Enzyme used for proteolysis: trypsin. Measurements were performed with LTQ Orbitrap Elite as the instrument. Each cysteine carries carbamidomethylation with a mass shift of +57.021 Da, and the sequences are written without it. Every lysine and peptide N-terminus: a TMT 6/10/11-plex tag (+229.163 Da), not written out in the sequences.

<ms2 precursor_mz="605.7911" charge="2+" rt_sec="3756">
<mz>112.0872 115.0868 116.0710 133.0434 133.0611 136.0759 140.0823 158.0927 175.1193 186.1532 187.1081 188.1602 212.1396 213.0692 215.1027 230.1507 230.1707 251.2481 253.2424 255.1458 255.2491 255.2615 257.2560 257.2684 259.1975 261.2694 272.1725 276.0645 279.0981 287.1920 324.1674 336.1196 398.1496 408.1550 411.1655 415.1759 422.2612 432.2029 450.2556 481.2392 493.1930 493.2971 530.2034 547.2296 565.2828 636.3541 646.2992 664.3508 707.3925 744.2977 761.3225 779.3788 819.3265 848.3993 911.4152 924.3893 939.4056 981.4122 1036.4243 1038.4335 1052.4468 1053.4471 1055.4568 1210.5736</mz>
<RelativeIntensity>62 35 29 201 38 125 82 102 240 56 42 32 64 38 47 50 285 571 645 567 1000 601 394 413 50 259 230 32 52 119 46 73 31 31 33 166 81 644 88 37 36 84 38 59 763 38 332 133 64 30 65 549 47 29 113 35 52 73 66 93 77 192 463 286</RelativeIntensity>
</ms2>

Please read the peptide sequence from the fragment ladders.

Since the precursor at m/z 605.7911 has charge 2+, its neutral mass is 1209.568 Da.

y ions: C-terminus first, starting mass water plus a proton (19.018):
y1 175.1193: +156.1015 = R
y2 272.1725: +97.0532 = P
y3 432.2029: +160.0304 = C(+57.02)
y4 547.2296: +115.0267 = D
y5 646.2992: +99.0696 = V
y6 761.3225: +115.0233 = D
y7 924.3893: +163.0668 = Y
Gap between the last y ion and the whole peptide (MH+): 286.19 = G with the terminal +229.16

In the b series, reading runs from the N-terminus and begins at a proton (1.007):
b1 287.1920: +286.1847 = G with the terminal +229.16
b2 450.2556: +163.0636 = Y
b3 565.2828: +115.0272 = D
b4 664.3508: +99.0680 = V
b5 779.3788: +115.0280 = D
b6 939.4056: +160.0268 = C(+57.02)
How far from the last b ion to MH+ minus water? 253.16 = tentatively P + R, order unknown

We match the spectrum to GYDVDCPR, calculated mass 1209.565 Da.

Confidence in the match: firm, 99%
Assigned peaks: 175.12 (y1 +R), 272.17 (y2 +P), 432.20 (y3 +C), 547.23 (y4 +D), 646.30 (y5 +V), 761.32 (y6 +D), 924.39 (y7 +Y), 287.19 (b1 +G), 450.26 (b2 +Y), 565.28 (b3 +D), 664.35 (b4 +V), 779.38 (b5 +D), 939.41 (b6 +C), 158.09 (y1-NH3), 255.15 (y2-NH3), 415.18 (y3-NH3), 530.20 (y4-NH3), 744.30 (y6-NH3), 259.20 (a1), 422.26 (a2), 636.35 (a4), 911.42 (a6), 1210.57 (prec), 493.19 (internal-YDVD), 112.09 (Imm-R-NH3), 133.04 (Imm-C(cam)), 136.08 (Imm-Y), 230.17 (intact tag)